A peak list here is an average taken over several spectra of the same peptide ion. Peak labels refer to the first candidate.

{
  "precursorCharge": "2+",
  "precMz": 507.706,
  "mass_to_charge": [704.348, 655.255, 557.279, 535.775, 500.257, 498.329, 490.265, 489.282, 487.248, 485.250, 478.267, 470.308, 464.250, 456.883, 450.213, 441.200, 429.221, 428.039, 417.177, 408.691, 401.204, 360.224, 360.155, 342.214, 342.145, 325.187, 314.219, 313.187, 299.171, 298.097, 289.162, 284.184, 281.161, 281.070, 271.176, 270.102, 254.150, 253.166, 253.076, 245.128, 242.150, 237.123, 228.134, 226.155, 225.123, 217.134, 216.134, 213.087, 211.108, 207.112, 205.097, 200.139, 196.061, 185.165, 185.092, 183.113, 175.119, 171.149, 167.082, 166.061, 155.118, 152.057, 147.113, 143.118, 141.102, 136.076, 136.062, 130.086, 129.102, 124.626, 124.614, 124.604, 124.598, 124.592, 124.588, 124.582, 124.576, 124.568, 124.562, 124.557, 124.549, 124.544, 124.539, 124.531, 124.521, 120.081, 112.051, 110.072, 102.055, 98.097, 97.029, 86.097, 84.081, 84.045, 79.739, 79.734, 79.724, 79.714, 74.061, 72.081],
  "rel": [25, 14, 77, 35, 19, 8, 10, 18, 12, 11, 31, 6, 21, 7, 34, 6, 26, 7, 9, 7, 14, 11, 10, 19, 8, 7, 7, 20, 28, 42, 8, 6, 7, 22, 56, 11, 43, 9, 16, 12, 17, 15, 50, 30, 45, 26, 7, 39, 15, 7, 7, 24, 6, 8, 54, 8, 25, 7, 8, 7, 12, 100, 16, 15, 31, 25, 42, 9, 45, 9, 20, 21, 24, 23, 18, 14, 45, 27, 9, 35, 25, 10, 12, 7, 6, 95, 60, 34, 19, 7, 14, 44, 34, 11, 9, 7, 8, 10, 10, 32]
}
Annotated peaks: 120.081 (immonium F); 175.119 (y1); 185.092 (a2); 213.087 (b2); 289.162 (y3); 342.145 (b3-H2O); 360.155 (b3); 401.204 (y9-H3PO4++); 417.177 (b4); 429.221 (y5-H3PO4); 500.257 (y6-H3PO4); 557.279 (y7-H3PO4); 655.255 (y7); 704.348 (y8-H3PO4)
Peptide candidates:
- DPFGAAS(+79.97)GGR	almost certain, 99%
Modifications: phosphorylation on S7
Elemental formula: C39H60N13O17P
Calculated mass: 1013.3968 Da
Explained intensity: 20%
Taxon: Escherichia coli
Residues whose order the peaks leave open: D1-P2, A5-S7

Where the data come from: Sample origin: Escherichia coli. Fragmentation: HCD.